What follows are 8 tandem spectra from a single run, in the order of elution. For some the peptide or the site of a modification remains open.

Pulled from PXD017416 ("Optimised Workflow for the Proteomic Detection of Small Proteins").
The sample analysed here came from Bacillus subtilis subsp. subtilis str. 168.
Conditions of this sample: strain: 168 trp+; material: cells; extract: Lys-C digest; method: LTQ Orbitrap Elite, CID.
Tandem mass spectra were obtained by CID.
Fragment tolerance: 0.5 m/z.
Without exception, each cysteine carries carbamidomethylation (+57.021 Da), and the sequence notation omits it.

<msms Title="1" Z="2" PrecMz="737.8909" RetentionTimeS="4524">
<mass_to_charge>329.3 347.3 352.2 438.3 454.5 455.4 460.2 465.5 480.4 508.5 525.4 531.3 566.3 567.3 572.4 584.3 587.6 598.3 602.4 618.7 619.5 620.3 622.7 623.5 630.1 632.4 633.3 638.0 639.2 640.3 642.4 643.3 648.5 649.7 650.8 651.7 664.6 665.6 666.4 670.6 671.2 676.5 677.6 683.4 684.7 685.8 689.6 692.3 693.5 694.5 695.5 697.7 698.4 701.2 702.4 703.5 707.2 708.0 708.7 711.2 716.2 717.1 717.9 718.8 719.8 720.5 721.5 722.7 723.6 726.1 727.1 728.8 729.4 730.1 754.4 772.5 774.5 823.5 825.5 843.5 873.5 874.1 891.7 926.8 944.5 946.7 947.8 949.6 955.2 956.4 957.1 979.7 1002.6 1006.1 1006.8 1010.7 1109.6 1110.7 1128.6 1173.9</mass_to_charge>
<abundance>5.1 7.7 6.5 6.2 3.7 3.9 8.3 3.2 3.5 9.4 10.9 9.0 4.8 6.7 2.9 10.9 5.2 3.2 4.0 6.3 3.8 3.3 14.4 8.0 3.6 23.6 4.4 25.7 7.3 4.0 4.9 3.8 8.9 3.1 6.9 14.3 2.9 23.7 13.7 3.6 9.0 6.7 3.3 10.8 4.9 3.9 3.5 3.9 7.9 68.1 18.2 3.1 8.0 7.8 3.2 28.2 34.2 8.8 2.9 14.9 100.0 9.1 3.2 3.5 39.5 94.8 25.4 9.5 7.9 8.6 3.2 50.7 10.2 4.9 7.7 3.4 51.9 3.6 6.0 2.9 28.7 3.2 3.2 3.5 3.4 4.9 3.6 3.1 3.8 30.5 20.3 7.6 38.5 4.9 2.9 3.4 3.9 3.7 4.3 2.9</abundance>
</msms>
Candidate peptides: {"ETAK[Carbamyl]EVAATAIEAK": "35%", "[Carbamyl]-ETAKEVAATAIEAK": "35%"}
The doubt is over which residue is modified.
Peak annotations (first sequence):
m/z 347.3: y3
m/z 455.4: b4-H2O
m/z 460.2: y4
m/z 508.5: b10++
m/z 531.3: y5
m/z 584.3: b5-H2O
m/z 602.4: b5
m/z 632.4: y6
m/z 633.3: y6 13C
m/z 683.4: b6-H2O
m/z 703.5: y7
m/z 728.8: prec-H2O++
m/z 754.4: b7-H2O
m/z 772.5: b7
m/z 774.5: y8
m/z 825.5: b8-H2O
m/z 843.5: b8
m/z 873.5: y9
m/z 944.5: b9
m/z 1002.6: y10
m/z 1128.6: b11

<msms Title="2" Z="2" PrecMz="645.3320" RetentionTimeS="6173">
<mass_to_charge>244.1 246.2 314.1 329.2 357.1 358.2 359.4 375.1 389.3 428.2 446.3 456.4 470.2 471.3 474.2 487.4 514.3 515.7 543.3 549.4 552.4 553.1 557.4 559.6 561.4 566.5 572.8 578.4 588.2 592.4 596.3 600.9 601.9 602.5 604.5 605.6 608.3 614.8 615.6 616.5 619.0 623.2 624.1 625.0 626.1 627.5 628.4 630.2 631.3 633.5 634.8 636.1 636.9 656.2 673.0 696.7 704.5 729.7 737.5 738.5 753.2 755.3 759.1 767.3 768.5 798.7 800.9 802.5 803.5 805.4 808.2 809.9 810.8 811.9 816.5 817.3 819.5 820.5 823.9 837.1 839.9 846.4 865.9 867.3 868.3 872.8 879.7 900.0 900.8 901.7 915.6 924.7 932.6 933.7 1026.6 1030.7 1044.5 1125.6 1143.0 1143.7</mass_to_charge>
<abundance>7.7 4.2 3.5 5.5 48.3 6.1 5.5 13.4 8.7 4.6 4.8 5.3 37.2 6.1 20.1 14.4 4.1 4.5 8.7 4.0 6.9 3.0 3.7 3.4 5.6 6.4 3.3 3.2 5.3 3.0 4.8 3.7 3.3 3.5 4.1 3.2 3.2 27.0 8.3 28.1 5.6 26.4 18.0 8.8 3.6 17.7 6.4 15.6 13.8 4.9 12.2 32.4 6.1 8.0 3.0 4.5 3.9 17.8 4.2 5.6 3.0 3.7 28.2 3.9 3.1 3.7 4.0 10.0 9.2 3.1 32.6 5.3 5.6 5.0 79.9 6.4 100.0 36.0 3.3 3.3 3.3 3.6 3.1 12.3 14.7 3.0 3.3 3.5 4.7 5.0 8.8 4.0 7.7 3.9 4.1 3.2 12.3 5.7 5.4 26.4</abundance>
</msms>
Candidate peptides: {"[Carbamyl]-DTDVSIEQIVK": "75%"}
Peak annotations:
m/z 246.2: y2
m/z 357.1: b3-H2O
m/z 358.2: b3-H2O 13C
m/z 359.4: y3
m/z 375.1: b3
m/z 446.3: a4
m/z 474.2: b4
m/z 487.4: y4
m/z 543.3: b5-H2O
m/z 561.4: b5
m/z 616.5: y5
m/z 636.1: prec-H2O++
m/z 729.7: y6
m/z 816.5: y7
m/z 817.3: y7 13C
m/z 915.6: y8
m/z 1030.7: y9
m/z 1044.5: b9
m/z 1125.6: b10-H2O
m/z 1143.7: b10

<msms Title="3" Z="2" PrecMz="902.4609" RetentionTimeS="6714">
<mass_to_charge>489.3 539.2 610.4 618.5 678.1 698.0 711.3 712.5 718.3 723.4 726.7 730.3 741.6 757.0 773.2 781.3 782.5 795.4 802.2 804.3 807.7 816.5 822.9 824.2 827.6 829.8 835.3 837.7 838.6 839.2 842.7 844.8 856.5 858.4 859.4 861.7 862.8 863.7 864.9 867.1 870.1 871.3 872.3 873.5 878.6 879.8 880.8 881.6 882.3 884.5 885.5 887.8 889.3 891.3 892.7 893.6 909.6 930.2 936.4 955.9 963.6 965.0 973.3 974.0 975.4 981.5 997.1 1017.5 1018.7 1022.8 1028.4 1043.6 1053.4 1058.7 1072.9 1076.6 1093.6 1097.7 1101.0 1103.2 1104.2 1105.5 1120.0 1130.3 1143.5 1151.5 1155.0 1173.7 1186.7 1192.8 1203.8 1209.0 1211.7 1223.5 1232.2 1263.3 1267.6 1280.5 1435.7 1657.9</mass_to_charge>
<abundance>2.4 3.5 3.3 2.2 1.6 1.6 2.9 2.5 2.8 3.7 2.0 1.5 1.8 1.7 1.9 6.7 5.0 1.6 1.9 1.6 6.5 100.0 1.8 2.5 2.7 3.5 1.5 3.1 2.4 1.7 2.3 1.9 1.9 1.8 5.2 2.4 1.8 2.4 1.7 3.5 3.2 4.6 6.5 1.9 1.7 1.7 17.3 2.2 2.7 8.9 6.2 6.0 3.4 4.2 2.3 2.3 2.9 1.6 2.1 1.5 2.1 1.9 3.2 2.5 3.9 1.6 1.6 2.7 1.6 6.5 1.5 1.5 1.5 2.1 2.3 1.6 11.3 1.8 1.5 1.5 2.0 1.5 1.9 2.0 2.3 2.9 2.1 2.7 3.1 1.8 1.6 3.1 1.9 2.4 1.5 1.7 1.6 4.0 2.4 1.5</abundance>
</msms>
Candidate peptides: {"[Carbamyl]-EPVQDVAIQYEGTIAK": "90%"}
Mods: carbamylation on the N-terminus
Organism: Bacillus subtilis
Residues the ladder does not order: P2-V3, Q4-V6, A7-I8, G12-K16
Peak annotations:
m/z 489.3: y5
m/z 618.5: y6
m/z 711.3: b6
m/z 781.3: y7
m/z 816.5: y15++
m/z 893.6: prec-H2O++
m/z 909.6: y8
m/z 1093.6: y10
m/z 1186.7: b10
m/z 1435.7: y13

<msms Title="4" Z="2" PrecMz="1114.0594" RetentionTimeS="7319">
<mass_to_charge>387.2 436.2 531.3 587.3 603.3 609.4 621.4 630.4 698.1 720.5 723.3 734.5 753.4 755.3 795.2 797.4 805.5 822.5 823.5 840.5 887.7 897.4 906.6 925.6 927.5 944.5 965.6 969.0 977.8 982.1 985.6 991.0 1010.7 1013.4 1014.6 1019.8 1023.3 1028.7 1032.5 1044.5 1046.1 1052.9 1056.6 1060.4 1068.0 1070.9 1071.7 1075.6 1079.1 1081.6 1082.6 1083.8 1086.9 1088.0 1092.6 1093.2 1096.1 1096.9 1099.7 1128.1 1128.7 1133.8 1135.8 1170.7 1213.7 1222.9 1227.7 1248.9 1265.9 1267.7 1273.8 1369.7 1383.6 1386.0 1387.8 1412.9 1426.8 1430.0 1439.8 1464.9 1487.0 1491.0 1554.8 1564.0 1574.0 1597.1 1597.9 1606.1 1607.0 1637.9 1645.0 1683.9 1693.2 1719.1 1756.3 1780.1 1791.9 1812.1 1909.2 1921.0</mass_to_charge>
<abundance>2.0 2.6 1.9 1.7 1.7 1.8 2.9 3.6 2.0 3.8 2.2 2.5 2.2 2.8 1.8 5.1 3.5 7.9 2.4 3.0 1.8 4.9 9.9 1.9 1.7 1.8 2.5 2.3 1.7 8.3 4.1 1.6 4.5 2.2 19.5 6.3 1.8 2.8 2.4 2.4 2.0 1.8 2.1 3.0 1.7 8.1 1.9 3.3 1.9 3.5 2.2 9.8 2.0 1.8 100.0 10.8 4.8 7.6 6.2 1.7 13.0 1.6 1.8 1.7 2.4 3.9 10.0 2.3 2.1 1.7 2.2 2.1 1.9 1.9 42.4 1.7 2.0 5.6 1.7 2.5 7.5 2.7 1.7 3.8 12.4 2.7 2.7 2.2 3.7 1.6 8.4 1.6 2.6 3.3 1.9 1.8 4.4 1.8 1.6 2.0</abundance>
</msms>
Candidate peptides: {"TYK[Carbamyl]FASVCVNPTWVELAAK": "45%", "[Carbamyl]-TYKFASVCVNPTWVELAAK": "40%"}
The doubt is over which residue is modified.
Organism: Bacillus subtilis
Peak annotations (first sequence):
m/z 630.4: y6
m/z 822.5: b7-H2O
m/z 840.5: b7
m/z 982.1: y17++
m/z 1014.6: y9
m/z 1081.6: b9-H2O
m/z 1099.7: b9
m/z 1128.7: y10
m/z 1213.7: b10
m/z 1227.7: y11
m/z 1369.7: y12-H2O
m/z 1387.8: y12
m/z 1487.0: y13
m/z 1574.0: y14
m/z 1597.9: b13
m/z 1645.0: y15
m/z 1791.9: y16

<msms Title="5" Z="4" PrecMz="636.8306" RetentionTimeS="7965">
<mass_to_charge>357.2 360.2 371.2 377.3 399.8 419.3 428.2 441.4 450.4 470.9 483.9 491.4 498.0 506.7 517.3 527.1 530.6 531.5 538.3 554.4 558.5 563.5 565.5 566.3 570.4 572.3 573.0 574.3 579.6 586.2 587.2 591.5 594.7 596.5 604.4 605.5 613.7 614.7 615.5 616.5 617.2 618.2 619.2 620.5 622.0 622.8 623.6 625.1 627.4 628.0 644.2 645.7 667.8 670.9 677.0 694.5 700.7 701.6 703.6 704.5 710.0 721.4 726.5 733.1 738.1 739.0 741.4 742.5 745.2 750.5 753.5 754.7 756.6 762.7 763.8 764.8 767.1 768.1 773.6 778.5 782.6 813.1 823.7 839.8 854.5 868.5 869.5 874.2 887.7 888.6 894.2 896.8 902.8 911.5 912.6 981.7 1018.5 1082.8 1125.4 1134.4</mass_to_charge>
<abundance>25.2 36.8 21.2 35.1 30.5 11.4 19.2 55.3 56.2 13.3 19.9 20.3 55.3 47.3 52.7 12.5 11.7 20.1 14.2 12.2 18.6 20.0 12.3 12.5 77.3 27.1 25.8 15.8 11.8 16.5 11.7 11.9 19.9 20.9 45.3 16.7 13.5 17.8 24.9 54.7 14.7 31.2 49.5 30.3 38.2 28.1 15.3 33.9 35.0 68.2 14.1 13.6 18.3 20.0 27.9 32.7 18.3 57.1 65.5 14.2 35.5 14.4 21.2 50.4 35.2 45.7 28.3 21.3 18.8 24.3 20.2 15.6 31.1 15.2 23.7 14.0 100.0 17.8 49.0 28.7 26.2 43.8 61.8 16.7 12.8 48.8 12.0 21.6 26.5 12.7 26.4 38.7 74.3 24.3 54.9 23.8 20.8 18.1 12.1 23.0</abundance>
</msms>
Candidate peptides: {"[Carbamyl]-GRIFSHGTLMFDSAIDHVVSALK": "75%"}
Peak annotations:
m/z 371.2: b6++
m/z 399.8: b7++
m/z 450.4: b8++
m/z 517.3: y5 or b4
m/z 570.4: y11++
m/z 604.4: b5
m/z 605.5: b5 13C
m/z 616.5: y6
m/z 628.0: y12++
m/z 701.6: y13++
m/z 703.6: b12++
m/z 741.4: b6
m/z 753.5: y7
m/z 767.1: y14++
m/z 782.6: b14++
m/z 823.7: y15++
m/z 868.5: y8
m/z 869.5: y8 13C
m/z 874.2: y16++
m/z 896.8: b16++
m/z 902.8: y17++
m/z 981.7: y9

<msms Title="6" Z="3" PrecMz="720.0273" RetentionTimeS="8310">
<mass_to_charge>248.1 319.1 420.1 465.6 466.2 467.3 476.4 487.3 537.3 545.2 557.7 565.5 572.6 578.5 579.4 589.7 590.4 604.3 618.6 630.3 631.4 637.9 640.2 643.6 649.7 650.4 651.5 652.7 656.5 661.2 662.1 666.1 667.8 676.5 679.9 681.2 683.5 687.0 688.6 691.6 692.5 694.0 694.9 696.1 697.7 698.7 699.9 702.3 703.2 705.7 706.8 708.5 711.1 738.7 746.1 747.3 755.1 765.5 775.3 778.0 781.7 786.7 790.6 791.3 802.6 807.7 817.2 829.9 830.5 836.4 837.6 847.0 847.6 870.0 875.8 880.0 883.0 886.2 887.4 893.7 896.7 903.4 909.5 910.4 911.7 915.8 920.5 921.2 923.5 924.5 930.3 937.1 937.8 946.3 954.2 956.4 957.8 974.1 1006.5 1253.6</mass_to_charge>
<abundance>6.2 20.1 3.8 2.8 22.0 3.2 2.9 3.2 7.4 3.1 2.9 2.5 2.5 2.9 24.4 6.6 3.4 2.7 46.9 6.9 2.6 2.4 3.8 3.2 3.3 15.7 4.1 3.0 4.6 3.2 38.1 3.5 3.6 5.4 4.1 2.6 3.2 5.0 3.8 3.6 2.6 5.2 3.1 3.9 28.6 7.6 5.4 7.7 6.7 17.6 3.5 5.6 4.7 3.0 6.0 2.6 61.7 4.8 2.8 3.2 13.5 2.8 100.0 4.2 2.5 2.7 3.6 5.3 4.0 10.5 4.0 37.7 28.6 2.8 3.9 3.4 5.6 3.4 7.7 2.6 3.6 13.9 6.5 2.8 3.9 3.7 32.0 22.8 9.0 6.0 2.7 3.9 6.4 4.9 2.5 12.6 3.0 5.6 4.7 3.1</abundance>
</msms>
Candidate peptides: {"[Carbamyl]-GFAFLADASGNLLAHPSNQGK": "90%"}
Mods: carbamylation on the N-terminus
Organism: Bacillus subtilis
Residues the ladder does not order: G1-F2, G10-H15, P16-K21
Peak annotations:
m/z 248.1: b2
m/z 319.1: b3
m/z 466.2: b4
m/z 467.3: b4 13C
m/z 579.4: b5
m/z 618.6: y12++
m/z 630.3: y6
m/z 631.4: y6 13C
m/z 650.4: b6
m/z 651.5: b6 13C
m/z 662.1: y13++
m/z 697.7: y14++
m/z 755.1: y15++
m/z 781.7: y16-H2O++ or y16-NH3++
m/z 790.6: y16++
m/z 836.4: b8
m/z 847.0: y17++
m/z 920.5: y18++
m/z 923.5: b9
m/z 924.5: b9 13C
m/z 956.4: y19++

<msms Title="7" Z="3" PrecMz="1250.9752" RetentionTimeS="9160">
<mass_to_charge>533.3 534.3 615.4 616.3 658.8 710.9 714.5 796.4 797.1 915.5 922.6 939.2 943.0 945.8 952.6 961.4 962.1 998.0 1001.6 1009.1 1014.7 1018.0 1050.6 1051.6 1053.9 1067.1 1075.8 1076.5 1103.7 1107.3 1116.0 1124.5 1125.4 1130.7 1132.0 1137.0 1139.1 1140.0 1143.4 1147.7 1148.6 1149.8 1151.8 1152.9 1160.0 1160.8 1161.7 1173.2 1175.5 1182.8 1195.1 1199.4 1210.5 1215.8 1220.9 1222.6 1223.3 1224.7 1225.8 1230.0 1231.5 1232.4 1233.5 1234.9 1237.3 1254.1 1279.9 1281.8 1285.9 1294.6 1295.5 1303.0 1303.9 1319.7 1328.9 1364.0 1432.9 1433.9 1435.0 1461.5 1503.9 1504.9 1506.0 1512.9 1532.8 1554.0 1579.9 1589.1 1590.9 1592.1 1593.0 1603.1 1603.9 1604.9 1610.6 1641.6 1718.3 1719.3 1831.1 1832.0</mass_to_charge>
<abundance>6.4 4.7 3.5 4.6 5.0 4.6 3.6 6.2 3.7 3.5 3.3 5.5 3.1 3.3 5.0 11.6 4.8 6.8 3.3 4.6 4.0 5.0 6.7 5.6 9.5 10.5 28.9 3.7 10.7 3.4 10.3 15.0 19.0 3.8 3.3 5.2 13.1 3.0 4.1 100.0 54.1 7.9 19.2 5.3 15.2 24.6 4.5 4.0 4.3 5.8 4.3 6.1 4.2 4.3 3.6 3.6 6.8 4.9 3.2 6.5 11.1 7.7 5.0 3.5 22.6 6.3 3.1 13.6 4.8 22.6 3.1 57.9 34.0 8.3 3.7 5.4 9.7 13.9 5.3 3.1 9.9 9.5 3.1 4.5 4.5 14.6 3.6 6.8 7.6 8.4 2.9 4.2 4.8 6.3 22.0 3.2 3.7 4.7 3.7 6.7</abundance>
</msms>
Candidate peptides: no confident match

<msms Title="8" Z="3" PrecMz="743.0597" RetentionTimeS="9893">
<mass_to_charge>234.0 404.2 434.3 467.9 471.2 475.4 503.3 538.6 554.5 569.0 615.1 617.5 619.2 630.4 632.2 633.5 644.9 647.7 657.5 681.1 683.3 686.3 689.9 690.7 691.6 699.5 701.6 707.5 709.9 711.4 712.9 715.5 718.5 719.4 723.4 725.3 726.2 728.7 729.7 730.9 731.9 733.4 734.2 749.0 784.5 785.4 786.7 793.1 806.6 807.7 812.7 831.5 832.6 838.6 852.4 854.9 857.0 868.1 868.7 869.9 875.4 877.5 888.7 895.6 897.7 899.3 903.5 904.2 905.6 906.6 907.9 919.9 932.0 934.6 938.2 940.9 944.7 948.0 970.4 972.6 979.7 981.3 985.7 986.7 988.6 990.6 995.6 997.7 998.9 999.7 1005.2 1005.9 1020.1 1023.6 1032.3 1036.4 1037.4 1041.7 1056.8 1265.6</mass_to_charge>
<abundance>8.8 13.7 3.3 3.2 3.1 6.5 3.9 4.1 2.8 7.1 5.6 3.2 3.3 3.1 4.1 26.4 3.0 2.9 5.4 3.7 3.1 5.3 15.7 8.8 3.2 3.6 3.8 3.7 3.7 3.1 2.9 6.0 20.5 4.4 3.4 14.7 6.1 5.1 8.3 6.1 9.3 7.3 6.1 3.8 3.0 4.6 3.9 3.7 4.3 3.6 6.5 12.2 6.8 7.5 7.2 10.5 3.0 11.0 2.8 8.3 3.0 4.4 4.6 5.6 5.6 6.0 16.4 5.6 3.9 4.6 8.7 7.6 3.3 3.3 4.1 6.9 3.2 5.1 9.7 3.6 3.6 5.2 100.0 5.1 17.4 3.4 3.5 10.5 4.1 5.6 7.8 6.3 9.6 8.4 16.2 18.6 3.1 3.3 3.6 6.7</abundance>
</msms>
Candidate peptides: {"[Carbamyl]-LTPEQIVAGAMELLNEAGISK": "90%"}
Mods: carbamylation on the N-terminus
Organism: Bacillus subtilis
Residues the ladder does not order: P3-I6, V7-A8, G9-A10, M11-L13, N15-A17, G18-I19, S20-K21
Peak annotations:
m/z 234.0: y2
m/z 404.2: y4
m/z 633.5: b12-H2O++
m/z 689.9: b13-H2O++
m/z 718.5: y7
m/z 719.4: y7 13C
m/z 725.3: b6
m/z 726.2: b6 13C
m/z 831.5: y8
m/z 832.6: y8 13C
m/z 868.1: b16-H2O++
m/z 895.6: b8
m/z 903.5: b17-H2O++
m/z 985.7: y19++
m/z 988.6: b19-H2O++
m/z 997.7: b19++
m/z 1023.6: b10
m/z 1032.3: b20-H2O++
m/z 1036.4: y20++
m/z 1265.6: b12-H2O